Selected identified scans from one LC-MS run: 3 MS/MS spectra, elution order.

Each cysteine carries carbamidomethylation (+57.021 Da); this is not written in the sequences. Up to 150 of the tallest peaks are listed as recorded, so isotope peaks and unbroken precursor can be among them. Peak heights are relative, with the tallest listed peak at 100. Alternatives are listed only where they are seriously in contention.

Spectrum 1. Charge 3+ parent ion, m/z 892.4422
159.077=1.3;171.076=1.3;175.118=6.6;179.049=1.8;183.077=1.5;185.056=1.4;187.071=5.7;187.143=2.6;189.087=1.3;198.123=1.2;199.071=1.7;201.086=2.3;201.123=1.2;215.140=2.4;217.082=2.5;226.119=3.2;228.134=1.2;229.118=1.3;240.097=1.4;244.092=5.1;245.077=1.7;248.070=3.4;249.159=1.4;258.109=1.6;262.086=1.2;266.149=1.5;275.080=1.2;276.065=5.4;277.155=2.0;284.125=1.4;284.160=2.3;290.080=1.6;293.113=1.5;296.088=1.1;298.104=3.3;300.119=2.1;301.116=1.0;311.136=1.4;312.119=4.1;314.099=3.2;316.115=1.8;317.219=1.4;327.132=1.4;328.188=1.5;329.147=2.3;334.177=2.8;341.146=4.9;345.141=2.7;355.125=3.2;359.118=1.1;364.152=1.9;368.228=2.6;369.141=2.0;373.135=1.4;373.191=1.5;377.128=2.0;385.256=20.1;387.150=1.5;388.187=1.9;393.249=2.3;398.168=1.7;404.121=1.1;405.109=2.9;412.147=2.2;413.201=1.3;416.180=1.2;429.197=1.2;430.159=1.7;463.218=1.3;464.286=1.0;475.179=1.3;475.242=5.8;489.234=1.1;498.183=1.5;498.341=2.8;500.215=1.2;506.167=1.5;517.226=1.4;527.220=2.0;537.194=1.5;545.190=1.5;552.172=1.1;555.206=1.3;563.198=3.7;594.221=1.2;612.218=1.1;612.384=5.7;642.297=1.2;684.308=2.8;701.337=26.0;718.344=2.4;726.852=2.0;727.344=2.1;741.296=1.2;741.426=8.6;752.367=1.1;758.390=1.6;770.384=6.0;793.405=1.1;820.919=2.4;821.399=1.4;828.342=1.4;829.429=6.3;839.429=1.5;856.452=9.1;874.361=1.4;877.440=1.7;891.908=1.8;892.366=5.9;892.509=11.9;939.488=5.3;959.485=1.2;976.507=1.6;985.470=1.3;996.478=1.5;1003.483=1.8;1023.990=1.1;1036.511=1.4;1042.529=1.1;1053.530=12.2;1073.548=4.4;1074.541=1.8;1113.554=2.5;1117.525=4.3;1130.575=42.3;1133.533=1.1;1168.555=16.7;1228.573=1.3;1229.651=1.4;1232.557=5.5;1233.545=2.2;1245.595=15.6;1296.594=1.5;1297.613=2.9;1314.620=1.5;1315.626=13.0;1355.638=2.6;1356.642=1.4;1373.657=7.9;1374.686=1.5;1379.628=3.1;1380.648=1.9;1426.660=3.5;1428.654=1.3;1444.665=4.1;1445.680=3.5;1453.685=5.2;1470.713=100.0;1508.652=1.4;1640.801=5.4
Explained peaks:
mz,ion
175.118,y1
475.242,y3
701.337,y5
829.429,y6
976.507,y7
1073.548,y8
1130.575,y9
1245.595,y10
1373.657,y11
1470.713,y12
1640.801,y14
820.919,y14^2+
877.440,y15^2+
215.140,b2
1036.511,b19^2+
684.308,y5-17
959.485,y7-17
1113.554,y9-17
1228.573,y10-17
1355.638,y11-18
1453.685,y12-17
726.852,y12-18^2+
727.344,y12-17^2+
284.160,b3-18
413.201,b4-18
187.143,a2
171.076,int(TS-18)
183.077,int(AE-18)
189.087,int(TS)
198.123,int(PQ-28)
199.071,int(SE-18)
201.086,int(AE)
217.082,int(SE)
226.119,int(PQ)
240.097,int(EQ-18)
244.092,int(QD)
249.159,int(YL-28)
258.109,int(EQ)
277.155,int(YL)
293.113,int(EY)
301.116,int(QDG)
311.136,int(EQA-18)
327.132,int(SEQ-18)
329.147,int(EQA)
334.177,int(YLG)
341.146,int(PQD)
345.141,int(SEQ)
364.152,int(AEY)
398.168,int(PQDG)
416.180,int(SEQA)
463.218,int(EYLG)
1356.642,y11-18 13C
First choice: LTSEQAEYLGIPQDGPFKPEHYR
Certainty: high

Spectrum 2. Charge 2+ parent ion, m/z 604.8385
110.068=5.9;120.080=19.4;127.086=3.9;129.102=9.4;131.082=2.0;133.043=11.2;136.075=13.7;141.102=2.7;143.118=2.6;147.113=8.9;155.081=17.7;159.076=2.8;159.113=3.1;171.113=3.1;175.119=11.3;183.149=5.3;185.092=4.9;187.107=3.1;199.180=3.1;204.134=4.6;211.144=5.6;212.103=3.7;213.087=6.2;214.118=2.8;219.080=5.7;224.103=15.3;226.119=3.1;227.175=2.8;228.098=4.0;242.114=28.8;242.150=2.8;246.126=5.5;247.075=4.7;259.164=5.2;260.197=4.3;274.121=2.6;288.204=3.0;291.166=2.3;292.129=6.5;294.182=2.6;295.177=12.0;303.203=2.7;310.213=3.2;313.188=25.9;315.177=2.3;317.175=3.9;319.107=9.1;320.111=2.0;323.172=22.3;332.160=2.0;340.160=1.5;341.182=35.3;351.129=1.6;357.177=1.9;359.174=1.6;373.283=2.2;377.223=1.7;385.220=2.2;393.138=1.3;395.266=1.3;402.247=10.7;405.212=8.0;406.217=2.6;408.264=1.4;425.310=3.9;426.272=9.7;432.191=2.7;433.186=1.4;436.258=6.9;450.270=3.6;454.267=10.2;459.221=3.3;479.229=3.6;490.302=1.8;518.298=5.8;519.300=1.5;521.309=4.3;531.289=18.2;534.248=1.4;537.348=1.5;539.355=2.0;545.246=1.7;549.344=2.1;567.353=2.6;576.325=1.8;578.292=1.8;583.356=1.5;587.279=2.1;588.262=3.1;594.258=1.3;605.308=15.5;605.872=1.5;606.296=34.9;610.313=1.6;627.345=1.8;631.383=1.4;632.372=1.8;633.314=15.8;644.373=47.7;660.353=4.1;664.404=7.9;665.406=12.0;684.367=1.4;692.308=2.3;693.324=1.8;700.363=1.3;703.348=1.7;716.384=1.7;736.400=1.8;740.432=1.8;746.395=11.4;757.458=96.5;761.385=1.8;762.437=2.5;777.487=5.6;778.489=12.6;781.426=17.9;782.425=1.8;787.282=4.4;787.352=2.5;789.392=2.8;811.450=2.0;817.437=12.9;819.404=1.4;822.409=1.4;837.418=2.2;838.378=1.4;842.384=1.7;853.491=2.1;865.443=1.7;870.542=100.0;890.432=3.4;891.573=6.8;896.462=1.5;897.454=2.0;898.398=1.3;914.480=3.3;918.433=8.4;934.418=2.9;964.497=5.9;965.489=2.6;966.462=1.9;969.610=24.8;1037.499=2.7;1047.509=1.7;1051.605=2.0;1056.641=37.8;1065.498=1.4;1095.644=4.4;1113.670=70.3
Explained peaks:
mz,ion
147.113,y1
260.197,y2
373.283,y3
664.404,y6
777.487,y7
159.076,b2
319.107,b3
432.191,b4
129.102,y1-18
131.082,a2
133.043,imm(C(cam))
136.075,imm(Y)
320.111,b3 13C
First choice: TGCLIGAYLIK
Certainty: fairly high

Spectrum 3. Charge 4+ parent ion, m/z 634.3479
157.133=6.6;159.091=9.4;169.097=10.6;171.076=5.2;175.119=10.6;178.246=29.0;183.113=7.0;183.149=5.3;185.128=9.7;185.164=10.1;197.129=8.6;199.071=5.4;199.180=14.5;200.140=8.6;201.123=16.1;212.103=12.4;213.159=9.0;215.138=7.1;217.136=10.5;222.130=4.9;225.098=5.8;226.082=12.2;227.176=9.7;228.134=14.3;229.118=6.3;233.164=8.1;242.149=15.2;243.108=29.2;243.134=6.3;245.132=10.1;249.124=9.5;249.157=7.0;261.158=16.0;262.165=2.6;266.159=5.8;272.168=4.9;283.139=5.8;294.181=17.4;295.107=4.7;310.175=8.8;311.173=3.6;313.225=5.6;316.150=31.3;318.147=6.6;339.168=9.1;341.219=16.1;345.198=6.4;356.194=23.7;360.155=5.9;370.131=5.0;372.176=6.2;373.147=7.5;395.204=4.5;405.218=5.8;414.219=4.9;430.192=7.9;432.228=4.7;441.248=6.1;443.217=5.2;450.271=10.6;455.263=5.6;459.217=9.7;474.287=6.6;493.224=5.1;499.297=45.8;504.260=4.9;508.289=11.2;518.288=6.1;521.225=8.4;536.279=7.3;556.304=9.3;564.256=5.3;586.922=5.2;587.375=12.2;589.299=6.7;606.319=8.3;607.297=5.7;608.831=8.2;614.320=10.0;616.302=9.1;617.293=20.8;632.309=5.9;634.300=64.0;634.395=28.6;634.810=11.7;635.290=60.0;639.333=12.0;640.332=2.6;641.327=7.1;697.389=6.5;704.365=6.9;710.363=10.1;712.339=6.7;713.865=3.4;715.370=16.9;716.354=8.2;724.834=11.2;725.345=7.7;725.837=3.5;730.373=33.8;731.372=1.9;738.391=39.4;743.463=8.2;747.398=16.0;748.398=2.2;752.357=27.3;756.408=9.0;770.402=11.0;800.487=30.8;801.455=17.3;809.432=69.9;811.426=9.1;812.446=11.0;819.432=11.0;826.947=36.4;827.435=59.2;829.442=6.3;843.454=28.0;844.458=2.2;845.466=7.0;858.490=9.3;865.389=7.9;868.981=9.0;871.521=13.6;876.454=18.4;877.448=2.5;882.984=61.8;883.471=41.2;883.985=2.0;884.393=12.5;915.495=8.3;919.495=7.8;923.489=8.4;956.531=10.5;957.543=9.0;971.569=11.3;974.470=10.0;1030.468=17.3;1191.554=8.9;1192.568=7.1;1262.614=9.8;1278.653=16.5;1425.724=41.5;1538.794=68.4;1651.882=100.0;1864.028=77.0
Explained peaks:
mz,ion
316.150,y3
430.192,y4
770.402,y7
883.471,y8
266.159,b2
395.204,b3
508.289,b4
639.333,b5
738.391,b6
809.432,b7
405.218,b7^2+
1278.653,b11
1425.724,b12
1538.794,b13
1651.882,b14
882.984,b15^2+
1864.028,b16
704.365,b12-18^2+
283.139,int(NPA)
341.219,int(VIQ)
356.194,int(IQN)
455.263,int(VIQN)
617.293,int(PDKEF)
730.373,int(PDKEFI)
640.332,b5 13C
731.372,int(PDKEFI) 13C
First choice: KHEIMVAPDKEFILIVIQNPAE
Certainty: high
Probable co-eluting peptide: DLGIHSEMFAGGVIDLVK (3+), giving b2 229.118, y4 474.287, b5 536.279, y5 587.375, y7 743.463, b7 752.357, y8 800.487, y9 871.521, b9 1030.468

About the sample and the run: The study traces how sperm conjugation evolved across arthropods and uses comparative proteomics of spermatostyles (sperm conjugate structures) from true bugs to test for molecular convergence with beetles. Spermatostyles pooled from several males were prepared in two replicate samples per species, each split into four gel slices. Peptides were produced with trypsin as the protease. Acquisition was done on Orbitrap Fusion Lumos.